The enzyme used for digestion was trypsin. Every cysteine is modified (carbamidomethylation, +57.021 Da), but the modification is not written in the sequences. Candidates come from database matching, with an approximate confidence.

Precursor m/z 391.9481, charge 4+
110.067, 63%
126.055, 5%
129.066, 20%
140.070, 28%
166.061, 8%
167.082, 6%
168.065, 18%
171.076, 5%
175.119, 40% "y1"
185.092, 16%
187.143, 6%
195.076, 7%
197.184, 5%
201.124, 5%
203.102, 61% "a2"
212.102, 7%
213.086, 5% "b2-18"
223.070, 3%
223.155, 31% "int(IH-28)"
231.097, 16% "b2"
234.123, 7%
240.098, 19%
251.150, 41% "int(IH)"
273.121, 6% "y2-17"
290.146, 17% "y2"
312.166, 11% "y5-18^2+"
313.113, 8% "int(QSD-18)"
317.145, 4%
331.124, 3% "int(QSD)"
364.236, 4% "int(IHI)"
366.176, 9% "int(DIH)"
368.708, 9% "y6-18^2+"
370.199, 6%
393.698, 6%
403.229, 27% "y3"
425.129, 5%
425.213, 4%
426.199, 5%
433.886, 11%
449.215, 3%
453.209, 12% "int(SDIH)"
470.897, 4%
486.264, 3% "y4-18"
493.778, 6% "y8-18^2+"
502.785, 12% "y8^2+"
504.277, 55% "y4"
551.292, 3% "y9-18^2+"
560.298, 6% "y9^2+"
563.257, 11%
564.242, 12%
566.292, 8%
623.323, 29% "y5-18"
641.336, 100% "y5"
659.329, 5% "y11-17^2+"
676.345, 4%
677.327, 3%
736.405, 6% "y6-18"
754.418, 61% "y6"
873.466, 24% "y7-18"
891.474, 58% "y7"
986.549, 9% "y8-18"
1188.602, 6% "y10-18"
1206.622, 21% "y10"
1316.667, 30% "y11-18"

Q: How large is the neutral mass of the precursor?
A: 1563.763 Da, calculated as (m/z − 1.00728) × 4.

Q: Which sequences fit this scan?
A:
1. TEQSDIHIHTLDR (prob. 0.99)

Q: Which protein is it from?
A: DUF8035 domain-containing protein (SMACR_01312, A0A8S8ZXL7), residues 108 to 120.

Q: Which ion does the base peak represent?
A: Ion y5 is the peak at m/z 641.336: the last 5 residues (HTLDR), charge 1+.

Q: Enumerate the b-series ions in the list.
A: b2.

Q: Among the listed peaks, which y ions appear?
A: y1, y2, y3, y4, y5, y6, y7, y8, y9 and y10.